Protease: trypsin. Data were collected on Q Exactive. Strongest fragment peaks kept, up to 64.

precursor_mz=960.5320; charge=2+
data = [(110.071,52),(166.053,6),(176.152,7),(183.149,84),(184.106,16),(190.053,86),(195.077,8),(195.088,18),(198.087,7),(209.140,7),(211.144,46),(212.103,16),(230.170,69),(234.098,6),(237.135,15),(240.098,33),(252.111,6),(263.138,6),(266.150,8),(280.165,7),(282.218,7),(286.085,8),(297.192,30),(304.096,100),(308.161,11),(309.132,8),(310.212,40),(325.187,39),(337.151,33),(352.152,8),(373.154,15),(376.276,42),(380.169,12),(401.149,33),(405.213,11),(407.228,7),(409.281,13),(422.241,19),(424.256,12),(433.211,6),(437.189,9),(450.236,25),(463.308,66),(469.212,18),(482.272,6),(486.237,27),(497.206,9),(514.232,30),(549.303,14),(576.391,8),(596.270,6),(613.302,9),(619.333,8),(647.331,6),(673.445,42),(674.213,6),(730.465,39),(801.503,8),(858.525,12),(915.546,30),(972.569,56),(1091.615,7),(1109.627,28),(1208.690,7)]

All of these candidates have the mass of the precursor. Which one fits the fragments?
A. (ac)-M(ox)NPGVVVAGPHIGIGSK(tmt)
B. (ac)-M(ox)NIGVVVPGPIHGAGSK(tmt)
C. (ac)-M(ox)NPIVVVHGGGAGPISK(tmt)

C; (ac)-M(ox)NPIVVVHGGGAGPISK(tmt). Number of matched b and y ions: 5 for A, 4 for B and 16 for C.

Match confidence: 99%
Peak identities: 376.276 [y1], 463.308 [y2], 576.391 [y3], 673.445 [y4], 730.465 [y5], 801.503 [y6], 858.525 [y7], 915.546 [y8], 972.569 [y9], 1109.627 [y10], 1208.690 [y11], 190.053 [b1], 304.096 [b2], 401.149 [b3], 514.232 [b4], 613.302 [b5], 1091.615 [y10-H2O], 240.098 [b2-CH4SO], 286.085 [b2-H2O], 337.151 [b3-CH4SO], 450.236 [b4-CH4SO], 497.206 [b4-NH3], 549.303 [b5-CH4SO], 596.270 [b5-NH3], 373.154 [a3], 486.237 [a4], 183.149 [int(PI-CO)], 195.088 [int(HG)], 209.140 [int(VH-CO)], 211.144 [int(PI)], 212.103 [int(NP)], 237.135 [int(VH)], 252.111 [int(HGG)], 309.132 [int(HGGG)], 310.212 [int(PIV)], 325.187 [int(NPI)], 409.281 [int(PIVV)], 424.256 [int(NPIV)], 110.071 [H immonium], 230.170 [cleaved tag]